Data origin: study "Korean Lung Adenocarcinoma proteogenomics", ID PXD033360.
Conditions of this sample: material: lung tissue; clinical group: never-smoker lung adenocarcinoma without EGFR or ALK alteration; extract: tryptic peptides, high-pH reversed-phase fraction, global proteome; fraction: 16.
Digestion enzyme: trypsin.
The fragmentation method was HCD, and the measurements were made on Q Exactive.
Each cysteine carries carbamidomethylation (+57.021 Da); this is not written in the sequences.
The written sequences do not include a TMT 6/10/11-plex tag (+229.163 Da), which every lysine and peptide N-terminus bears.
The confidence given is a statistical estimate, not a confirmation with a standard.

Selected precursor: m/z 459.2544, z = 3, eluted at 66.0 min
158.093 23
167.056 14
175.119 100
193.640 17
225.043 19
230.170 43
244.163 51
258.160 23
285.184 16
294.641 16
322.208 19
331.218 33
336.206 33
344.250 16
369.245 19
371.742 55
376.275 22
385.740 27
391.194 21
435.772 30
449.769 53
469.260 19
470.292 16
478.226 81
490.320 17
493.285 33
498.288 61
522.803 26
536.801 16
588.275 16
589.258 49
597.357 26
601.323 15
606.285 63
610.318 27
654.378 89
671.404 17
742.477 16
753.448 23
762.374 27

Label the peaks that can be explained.
175.12 is y1, 654.38 is b4-NH3, 478.23 is y4, 606.29 is y5, 498.29 is b2-NH3, 449.77 is b6++, 589.26 is y5-NH3, 230.17 is cleaved tag, 336.21 is b4++, 493.29 is b7++, 762.37 is y7, 385.74 is b5++, 597.36 is b3-NH3, 258.16 is b2++, 158.09 is y1-NH3, 753.45 is b5-NH3, 391.19 is y3, 193.64 is b1++, 671.40 is b4, 294.64 is y5-H2O++, 588.28 is y5-H2O, 536.80 is b8++, 601.32 is b9++

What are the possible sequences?
REVGVQSSER
Probability correct: 99%

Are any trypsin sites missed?
Missed cleavages: 1; C-terminal to R1.

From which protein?
Nuclear speckle splicing regulatory protein 1 (NSRP1, Q9H0G5), residues 440 to 449.

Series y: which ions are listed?
y1, y3, y4, y5 and y7.

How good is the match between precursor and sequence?
With a calculated m/z of 459.2546, the error comes to -0.3 ppm.